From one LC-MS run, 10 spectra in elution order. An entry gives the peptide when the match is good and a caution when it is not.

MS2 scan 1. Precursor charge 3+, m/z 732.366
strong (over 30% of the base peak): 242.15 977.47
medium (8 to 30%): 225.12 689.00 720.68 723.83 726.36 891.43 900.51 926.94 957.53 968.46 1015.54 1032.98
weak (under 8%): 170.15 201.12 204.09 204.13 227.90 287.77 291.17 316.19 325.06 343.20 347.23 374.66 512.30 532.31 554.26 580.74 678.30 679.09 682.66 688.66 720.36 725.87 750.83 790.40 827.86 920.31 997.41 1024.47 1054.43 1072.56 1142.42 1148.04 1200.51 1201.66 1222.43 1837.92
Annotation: no assignments
Call: no peptide assigned

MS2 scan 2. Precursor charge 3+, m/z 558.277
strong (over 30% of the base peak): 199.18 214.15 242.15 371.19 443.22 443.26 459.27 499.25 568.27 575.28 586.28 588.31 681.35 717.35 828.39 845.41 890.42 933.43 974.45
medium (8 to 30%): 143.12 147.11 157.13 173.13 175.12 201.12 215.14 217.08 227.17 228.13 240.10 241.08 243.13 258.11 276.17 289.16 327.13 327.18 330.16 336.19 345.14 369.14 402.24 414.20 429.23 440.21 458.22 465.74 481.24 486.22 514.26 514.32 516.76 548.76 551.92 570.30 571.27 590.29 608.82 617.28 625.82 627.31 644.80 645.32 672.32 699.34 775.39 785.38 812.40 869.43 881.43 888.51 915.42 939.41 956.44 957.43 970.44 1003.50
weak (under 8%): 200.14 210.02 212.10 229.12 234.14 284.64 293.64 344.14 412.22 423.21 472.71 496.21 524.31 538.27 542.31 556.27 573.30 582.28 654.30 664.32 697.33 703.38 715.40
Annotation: 175.12: y1 +R; 289.16: y2 +N; 402.24: y3 +L; 459.27: y4 +G; 588.31: y5 +E; 717.35: y6 +E; 845.41: y7 +Q; 423.21: y7++; 974.45: y8 +E; 242.15: b2 +(cam)-AI; 371.19: b3 +E; 499.25: b4 +Q; 586.28: b5 +S; 570.30: y5-H2O; 699.34: y6-H2O; 414.20: y7-H2O++; 956.44: y8-H2O; 957.43: y8-NH3; 481.24: b4-H2O; 568.27: b5-H2O; 681.35: b6-H2O; 214.15: a2; 173.13: int(SI-CO); 200.14: int(LN-CO); 201.12: int(SI); 215.14: int(IE-CO); 228.13: int(LN); 240.10: int(EQ-H2O); 243.13: int(IE); 258.11: int(EQ); 327.13: int(EQS-H2O); 330.16: int(SIE); 345.14: int(EQS); 458.22: int(IEQS)
Call: (cam)-AIEQSIEQEEGLNR, moderate

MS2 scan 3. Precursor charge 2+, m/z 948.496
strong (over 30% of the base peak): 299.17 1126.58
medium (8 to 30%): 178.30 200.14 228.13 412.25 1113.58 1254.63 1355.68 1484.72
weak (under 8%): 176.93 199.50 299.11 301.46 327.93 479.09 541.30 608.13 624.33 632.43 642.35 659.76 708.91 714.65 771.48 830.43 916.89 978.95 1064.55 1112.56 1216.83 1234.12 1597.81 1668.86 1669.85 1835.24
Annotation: 830.43: y8; 1126.58: y11 +PAQ; 1254.63: y12 +Q; 1355.68: y13 +T; 1484.72: y14 +E; 1597.81: y15 +I; 1668.86: y16 +A; 228.13: b2 +(cam)-AV; 299.17: b3 +A; 412.25: b4 +I; 541.30: b5 +E; 642.35: b6 +T; 624.33: b6-H2O; 200.14: a2; 1669.85: y16 isotope
Call: (cam)-AVAIETQPAQGELDAVAR, weak

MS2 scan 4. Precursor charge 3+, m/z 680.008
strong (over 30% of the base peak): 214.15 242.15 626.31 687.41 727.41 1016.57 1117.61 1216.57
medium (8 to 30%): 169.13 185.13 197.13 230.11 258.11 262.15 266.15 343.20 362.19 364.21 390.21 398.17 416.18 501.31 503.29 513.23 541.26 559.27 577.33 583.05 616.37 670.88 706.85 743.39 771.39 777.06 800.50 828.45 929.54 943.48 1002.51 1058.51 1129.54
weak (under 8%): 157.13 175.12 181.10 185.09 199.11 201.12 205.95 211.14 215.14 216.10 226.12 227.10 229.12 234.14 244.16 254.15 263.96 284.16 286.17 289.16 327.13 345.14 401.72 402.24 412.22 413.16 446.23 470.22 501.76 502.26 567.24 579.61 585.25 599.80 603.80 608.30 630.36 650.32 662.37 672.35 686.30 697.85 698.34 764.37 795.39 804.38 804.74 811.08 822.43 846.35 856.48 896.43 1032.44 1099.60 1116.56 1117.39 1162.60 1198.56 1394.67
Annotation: 175.12: y1 +R; 289.16: y2 +N; 402.24: y3 +L; 501.31: y4 +V; 630.36: y5 +E; 727.41: y6 +P; 364.21: y6++; 828.45: y7 +T; 943.48: y8 +D; 1058.51: y9 +D; 1129.54: y10 +A; 1216.57: y11 +S; 706.85: y13++ +PV; 258.11: b2 +(cam)-AE; 345.14: b3 +S; 416.18: b4 +A; 513.23: b5 +P; 626.31: b6 +L; 822.43: b8 +PV; 1198.56: y11-H2O; 1394.67: y13-H2O; 697.85: y13-H2O++; 698.34: y13-NH3++; 327.13: b3-H2O; 398.17: b4-H2O; 608.30: b6-H2O; 230.11: a2; 266.15: int(PVS-H2O); 284.16: int(PVS); 470.22: int(PVSAD); 585.25: int(PVSADD)
Call: (cam)-AESAPLPVSADDTPEVLNR, moderate / AE(cam)SAPLPVSADDTPEVLNR, very weak

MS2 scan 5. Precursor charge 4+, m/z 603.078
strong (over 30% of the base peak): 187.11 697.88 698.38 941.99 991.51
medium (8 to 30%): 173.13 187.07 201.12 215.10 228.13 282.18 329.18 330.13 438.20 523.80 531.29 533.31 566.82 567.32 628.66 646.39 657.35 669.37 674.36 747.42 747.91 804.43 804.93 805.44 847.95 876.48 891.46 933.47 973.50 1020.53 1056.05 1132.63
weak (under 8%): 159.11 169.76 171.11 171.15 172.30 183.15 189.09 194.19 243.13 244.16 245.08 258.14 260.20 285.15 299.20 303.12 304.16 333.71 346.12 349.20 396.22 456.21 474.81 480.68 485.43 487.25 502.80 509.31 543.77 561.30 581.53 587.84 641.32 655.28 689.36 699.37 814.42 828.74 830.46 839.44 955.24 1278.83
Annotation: 669.37: y5; 587.84: y10++; 697.88: y12++ +GY; 804.43: y14++ +NV; 847.95: y15++ +S; 891.46: y16++ +S; 941.99: y17++ +T; 201.12: b2 +IS; 814.42: b17++; 689.36: y12-NH3++; 933.47: y17-NH3++; 282.18: b3-H2O; 509.31: b6-H2O; 173.13: a2; 228.13: int(VAG); 258.14: int(SVA); 329.18: int(QVT); 698.38: y12++ isotope; 804.93: y14++ isotope
Call: ISVAGVTSSNVGYLAHAIH(cam)QVTK, weak / ISVAGVTSSNVGYLAHAIHQVTK(cam), very weak / ISVAGVTSSNVGYLAH(cam)AIHQVTK, very weak

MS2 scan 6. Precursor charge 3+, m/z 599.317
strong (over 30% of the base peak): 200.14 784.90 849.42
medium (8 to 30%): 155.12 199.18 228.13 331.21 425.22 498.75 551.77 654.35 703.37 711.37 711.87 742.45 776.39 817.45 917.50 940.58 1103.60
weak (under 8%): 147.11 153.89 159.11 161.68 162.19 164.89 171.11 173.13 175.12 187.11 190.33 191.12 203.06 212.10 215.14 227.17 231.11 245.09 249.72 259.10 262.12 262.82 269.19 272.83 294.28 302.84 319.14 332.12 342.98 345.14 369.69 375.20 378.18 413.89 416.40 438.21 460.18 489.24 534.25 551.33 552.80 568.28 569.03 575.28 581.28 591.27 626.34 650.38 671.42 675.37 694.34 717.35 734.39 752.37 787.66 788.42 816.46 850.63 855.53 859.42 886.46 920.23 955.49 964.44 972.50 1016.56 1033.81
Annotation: 175.12: y1 +R; 331.21: y3 +GV; 575.28: y5 +ED; 703.37: y6 +K; 816.46: y7 +L; 917.50: y8 +T; 1016.56: y9 +V; 1103.60: y10 +S; 654.35: y12++ +GF; 711.37: y13++ +N; 784.90: y14++ +F; 228.13: b2 +(cam)-GI; 375.20: b3 +F; 489.24: b4 +N; 776.39: y14-NH3++; 200.14: a2; 159.11: int(SV-CO); 187.11: int(SV); 215.14: int(TL); 262.12: int(FN); 319.14: int(FNG); 711.87: y13++ isotope
Call: (cam)-GIFNGFSVTLKEDGVR, moderate

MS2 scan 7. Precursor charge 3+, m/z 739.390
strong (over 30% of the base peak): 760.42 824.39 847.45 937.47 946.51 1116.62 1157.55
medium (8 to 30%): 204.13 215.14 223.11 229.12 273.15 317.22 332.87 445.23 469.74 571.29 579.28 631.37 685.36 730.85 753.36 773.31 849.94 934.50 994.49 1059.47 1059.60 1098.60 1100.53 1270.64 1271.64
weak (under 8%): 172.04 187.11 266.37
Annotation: no assignments
Call: no confident match

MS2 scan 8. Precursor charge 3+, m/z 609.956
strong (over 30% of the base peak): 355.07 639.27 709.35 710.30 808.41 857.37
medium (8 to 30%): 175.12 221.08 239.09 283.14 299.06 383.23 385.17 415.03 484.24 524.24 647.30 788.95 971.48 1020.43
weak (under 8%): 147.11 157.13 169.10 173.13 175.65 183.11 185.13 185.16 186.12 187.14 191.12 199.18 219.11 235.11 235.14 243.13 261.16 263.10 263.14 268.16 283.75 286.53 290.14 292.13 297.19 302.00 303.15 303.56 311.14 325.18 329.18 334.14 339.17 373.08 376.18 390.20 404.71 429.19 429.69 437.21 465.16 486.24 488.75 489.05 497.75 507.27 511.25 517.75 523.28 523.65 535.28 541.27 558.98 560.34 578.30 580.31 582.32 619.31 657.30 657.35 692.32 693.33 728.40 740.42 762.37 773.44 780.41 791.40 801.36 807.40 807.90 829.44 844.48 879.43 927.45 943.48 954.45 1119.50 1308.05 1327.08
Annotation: 175.12: y1 +R; 290.14: y2 +D; 437.21: y3 +F; 219.11: y3++; 524.24: y4 +S; 639.27: y5 +D; 710.30: y6 +A; 857.37: y7 +F; 429.19: y7++; 1020.43: y8 +Y; 1119.50: y9 +V; 325.18: b3 +(cam)-APV; 523.28: b5 +PT; 580.31: b6 +G; 709.35: b7 +E; 808.41: b8 +V; 971.48: b9 +Y; 311.14: y5-H2O++; 297.19: a3; 943.48: a9; 235.11: int(SF); 235.14: int(VY-CO); 263.10: int(FD); 263.14: int(VY); 334.14: int(FAD); 385.17: int(PTGE); 465.16: int(DSFD); 484.24: int(PTGEV); 647.30: int(PTGEVY)
Call: (cam)-APVPTGEVYFADSFDR, moderate

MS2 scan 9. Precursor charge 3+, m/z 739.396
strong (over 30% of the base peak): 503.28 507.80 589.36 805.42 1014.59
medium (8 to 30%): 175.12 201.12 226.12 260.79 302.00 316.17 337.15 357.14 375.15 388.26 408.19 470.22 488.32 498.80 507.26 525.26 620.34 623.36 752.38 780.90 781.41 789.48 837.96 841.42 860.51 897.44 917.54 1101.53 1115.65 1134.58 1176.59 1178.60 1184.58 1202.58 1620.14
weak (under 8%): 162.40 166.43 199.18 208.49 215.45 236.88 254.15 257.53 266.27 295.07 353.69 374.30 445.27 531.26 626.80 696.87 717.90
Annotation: 175.12: y1 +R; 488.32: y4 +VTL; 589.36: y5 +T; 789.48: y7 +TV; 860.51: y8 +A; 917.54: y9 +G; 1014.59: y10 +P; 507.80: y10++; 1115.65: y11 +T; 525.26: b6; 897.44: b9 +IW(ox)G; 1101.53: b11 +FG; 1202.58: b12 +T; 498.80: y10-H2O++; 780.90: y15-H2O++; 781.41: y15-NH3++; 337.15: b4-H2O; 408.19: b5-H2O; 507.26: b6-H2O; 620.34: b7-H2O; 1184.58: b12-H2O; 201.12: int(TV); 226.12: int(PAG); 316.17: int(IW(ox))
Call: EPAGAVIW(ox)GFGTPGATVTVTLR, weak

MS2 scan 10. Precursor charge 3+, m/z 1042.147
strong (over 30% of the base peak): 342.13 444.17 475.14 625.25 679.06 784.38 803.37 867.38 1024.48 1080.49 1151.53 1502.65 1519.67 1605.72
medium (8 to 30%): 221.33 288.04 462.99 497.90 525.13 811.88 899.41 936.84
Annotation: 625.25: y5; 867.38: y7 +EI; 1080.49: y10 +GGV; 1151.53: y11 +A; 1605.72: y15; 803.37: y15++; 444.17: b4; 784.38: b7 +VQI; 899.41: b8 +D; 1519.67: b13; 1502.65: b13-NH3; 342.13: int(PED)
Call: NDVDVQIDQESYLPEDIAGGVEIYN(deam)GDR, strong
Intensity explained: 69%
Source protein: V-type proton ATPase subunit E 1 (ATP6V1E1, P36543)
Species: Homo sapiens

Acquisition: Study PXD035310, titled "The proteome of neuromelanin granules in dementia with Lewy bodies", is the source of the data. Derived from Homo sapiens. Exploratory study of the proteome of neuromelanin granules and the surrounding substantia nigra tissue, isolated by laser microdissection from post-mortem brains of dementia with Lewy bodies cases and healthy controls. Global label-free data-dependent proteomics was validated by targeted parallel reaction monitoring. Cleavage enzyme: trypsin. Recorded with HCD fragmentation (instrument: Orbitrap Fusion Lumos).